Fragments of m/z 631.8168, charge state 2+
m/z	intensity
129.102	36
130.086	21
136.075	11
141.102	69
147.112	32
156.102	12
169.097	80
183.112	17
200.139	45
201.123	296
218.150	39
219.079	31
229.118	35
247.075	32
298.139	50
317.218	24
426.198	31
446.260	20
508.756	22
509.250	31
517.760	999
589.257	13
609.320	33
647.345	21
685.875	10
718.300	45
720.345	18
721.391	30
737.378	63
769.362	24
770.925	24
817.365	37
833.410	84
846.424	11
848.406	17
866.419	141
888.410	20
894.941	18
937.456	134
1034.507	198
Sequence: DIPAEQYEVAK 0.99
Mods: none; Precursor error: +0.0 ppm; Explained intensity: 88%; Protein match: ATP-dependent 6-phosphofructokinase (pfkA, C0D2T2); Protein positions: 310-320; Order taken from the database: D1-I2
Peaks accounted for: 129.102 [y1-H2O+] | 130.086 [y1-NH3+] | 136.075 [imm Y] | 141.102 [internal-PA-CO] | 147.112 [y1+] | 169.097 [internal-PA] | 200.139 [y2-H2O+] | 201.123 [a2+] | 218.150 [y2+] | 229.118 [b2+] | 298.139 [internal-PAE] | 317.218 [y3+] | 426.198 [internal-PAEQ] | 446.260 [y4+] | 508.756 [y9-H2O++] | 509.250 [y9-NH3++] | 517.760 [y9++] | 589.257 [internal-PAEQY] | 609.320 [y5+] | 718.300 [internal-PAEQYE] | 720.345 [y6-NH3+] | 737.378 [y6+] | 817.365 [b7+] | 848.406 [y7-H2O+] | 866.419 [y7+] | 937.456 [y8+] | 1034.507 [y9+]

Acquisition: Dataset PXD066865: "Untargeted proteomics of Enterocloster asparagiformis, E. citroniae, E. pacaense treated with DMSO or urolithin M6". Sample details: material: cell lysate; treatment: vehicle (DMSO); time: 4 h. The peptides come from proteins digested with trypsin. Spectrometer: Orbitrap Fusion.